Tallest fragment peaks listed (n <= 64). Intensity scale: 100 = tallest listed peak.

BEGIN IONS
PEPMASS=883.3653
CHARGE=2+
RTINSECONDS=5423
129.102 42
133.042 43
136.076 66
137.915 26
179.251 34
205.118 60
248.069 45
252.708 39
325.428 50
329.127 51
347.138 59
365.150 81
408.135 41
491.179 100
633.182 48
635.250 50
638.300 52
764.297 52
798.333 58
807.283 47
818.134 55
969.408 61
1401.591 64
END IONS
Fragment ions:
ion	m/z
imm(C(cam))	133.04
imm(Y)	136.08
y_2	205.12
y_3-18	347.14
y_3	365.15
int. PDYD	491.18
b_5	638.30
int. PDYDLC(+57.02)	764.30
b_6	798.33
b_11	1401.59
Suggested sequence: YKC(+57.02)SVC(+57.02)PDYDLC(+57.02)SV
Assignment confidence: 90%
Close rivals: none in contention
Modifications: carbamidomethylation on C3, carbamidomethylation on C6 and carbamidomethylation on C12
Molecular formula: C74H112N18O26S3
Theoretical neutral mass: 1764.7157 Da
Precursor mass error: +0.2 ppm
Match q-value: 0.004
Termini: one end was not made by the enzyme

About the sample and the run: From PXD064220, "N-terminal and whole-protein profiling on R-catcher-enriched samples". Experimental condition: organism: Homo sapiens; material: cell line lysate, R-catcher-enriched proteins; treatment: R-catcher pull-down (N-terminal arginylation binder); extract: whole-protein tryptic digest, high-pH RPLC fractionated; fraction: high-pH fraction 10. For digestion, trypsin was used. Fragmentation: HCD; instrument: Q Exactive.